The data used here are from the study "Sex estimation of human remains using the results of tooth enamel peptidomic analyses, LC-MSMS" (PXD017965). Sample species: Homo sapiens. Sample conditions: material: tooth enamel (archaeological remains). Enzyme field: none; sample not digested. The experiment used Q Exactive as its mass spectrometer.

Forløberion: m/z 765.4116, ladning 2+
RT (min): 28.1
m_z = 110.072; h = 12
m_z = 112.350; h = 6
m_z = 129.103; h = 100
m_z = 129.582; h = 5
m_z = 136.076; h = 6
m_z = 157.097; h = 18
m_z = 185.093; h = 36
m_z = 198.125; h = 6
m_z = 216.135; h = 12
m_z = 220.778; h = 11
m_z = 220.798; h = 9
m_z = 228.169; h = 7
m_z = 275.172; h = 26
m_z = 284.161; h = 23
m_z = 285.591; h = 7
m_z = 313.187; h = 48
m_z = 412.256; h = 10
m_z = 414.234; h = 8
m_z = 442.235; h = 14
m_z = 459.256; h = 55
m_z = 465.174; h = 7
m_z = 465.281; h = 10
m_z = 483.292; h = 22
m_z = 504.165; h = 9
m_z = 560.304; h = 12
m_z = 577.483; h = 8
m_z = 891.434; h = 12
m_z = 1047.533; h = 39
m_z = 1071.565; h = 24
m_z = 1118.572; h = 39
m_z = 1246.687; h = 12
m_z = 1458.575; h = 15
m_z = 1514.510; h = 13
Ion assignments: 157.097 (a2), 185.093 (b2), 198.125 (int SK-H2O), 216.135 (int SK), 228.169 (int VK), 275.172 (y2), 284.161 (b3), 313.187 (int PSK), 412.256 (b4), 414.234 (int TPSK), 442.235 (y4-NH3), 459.256 (y4), 465.281 (b5-H2O), 483.292 (b5), 560.304 (y5), 891.434 (y8), 1047.533 (y10), 1071.565 (b11), 1118.572 (y11)
Match: SPVKAGVETTTPSKQ (0.99)
Chemical formula: C65H112N18O24
Calculated mass: 1528.8097 Da
Share of listed intensity explained: 66%
Bonds covered: 8 of 14
Observed mass: 1528.809 Da